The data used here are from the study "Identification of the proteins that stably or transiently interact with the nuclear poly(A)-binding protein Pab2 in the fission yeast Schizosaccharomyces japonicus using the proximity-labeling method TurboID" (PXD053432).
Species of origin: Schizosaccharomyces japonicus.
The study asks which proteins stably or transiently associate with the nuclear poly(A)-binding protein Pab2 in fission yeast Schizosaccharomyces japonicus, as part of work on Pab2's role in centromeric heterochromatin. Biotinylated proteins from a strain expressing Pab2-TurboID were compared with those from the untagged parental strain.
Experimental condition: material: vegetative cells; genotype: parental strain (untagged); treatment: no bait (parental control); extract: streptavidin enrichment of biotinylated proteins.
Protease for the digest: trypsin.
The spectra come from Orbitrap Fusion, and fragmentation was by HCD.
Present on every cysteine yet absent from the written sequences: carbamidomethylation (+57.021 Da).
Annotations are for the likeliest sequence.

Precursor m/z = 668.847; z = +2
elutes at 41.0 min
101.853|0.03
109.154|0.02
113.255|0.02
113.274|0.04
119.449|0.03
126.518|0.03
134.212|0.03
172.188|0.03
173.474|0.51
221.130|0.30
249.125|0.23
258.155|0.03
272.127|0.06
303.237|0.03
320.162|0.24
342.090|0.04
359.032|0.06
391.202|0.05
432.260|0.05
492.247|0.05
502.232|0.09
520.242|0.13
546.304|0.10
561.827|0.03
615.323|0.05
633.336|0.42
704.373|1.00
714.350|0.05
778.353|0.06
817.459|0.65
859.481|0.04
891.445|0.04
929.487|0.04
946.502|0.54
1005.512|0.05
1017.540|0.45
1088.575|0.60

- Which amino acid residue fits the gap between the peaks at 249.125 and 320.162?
  The peaks are 71.037 apart, matching alanine (A) with residue mass 71.037.

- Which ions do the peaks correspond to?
  432.260: y4; 546.304: y5; 817.459: y8; 946.502: y9; 1017.540: y10; 1088.575: y11; 249.125: b2; 320.162: b3; 391.202: b4; 520.242: b5; 633.336: b6; 704.373: b7; 929.487: y9-NH3; 502.232: b5-H2O; 615.323: b6-H2O; 221.130: a2; 492.247: a5; 272.127: internal AAE

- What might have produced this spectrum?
  TFAAEIASNVSAR, confident

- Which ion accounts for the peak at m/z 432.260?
  m/z 432.260 is labelled y4, which refers to the last 4 residues (VSAR), charge 1+.

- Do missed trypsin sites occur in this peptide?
  None present.

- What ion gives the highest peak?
  m/z 704.373 is b7: the first 7 residues (TFAAEIA), charge 1+.

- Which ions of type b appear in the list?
  b2, b3, b4, b5, b6 and b7.